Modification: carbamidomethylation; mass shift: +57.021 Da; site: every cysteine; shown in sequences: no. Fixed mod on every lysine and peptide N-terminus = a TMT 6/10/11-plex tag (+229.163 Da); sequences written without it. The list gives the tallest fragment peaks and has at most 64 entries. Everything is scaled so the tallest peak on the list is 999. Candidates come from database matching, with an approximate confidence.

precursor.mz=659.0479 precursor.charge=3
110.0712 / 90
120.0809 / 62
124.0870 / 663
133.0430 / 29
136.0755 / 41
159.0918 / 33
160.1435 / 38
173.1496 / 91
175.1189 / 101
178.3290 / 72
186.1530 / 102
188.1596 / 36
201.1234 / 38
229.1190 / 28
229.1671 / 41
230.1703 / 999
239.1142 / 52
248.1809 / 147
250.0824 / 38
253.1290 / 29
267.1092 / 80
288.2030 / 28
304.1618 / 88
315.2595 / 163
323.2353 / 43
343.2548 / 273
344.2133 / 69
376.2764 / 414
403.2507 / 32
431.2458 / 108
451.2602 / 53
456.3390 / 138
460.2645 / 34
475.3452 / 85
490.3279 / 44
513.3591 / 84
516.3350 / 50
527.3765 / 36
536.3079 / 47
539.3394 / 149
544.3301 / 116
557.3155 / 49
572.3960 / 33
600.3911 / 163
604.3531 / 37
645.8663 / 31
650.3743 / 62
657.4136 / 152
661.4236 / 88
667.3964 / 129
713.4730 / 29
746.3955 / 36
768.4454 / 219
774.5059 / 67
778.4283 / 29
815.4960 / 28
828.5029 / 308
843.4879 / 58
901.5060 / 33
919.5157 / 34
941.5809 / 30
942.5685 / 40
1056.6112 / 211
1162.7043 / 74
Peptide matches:
  LLGSIEIDHTQYK, probability 99%
Chemical formula: C84[13C]8H149N19[15N]2O26 | Calculated monoisotopic mass: 1974.1192 Da | Protein match: Myosin-4 (MYH4, Q9Y623) | Protein positions: 749-761 | Neutral mass: 1974.122 Da | Residues the ladder does not order: E6-H9
Fragment annotation: 376.28 -> y1, 539.34 -> y2, 667.40 -> y3, 768.45 -> y4, 343.25 -> b1, 456.34 -> b2, 513.36 -> b3, 600.39 -> b4, 713.47 -> b5, 604.35 -> b9++, 650.37 -> y3-NH3, 645.87 -> b10-H2O++, 315.26 -> a1, 572.40 -> a4, 110.07 -> Imm-H, 136.08 -> Imm-Y, 230.17 -> tag ion

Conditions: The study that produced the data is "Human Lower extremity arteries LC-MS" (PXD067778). Sample species: Homo sapiens. Protease for the digest: trypsin. MS/MS on TripleTOF 5600, fragmentation by HCD.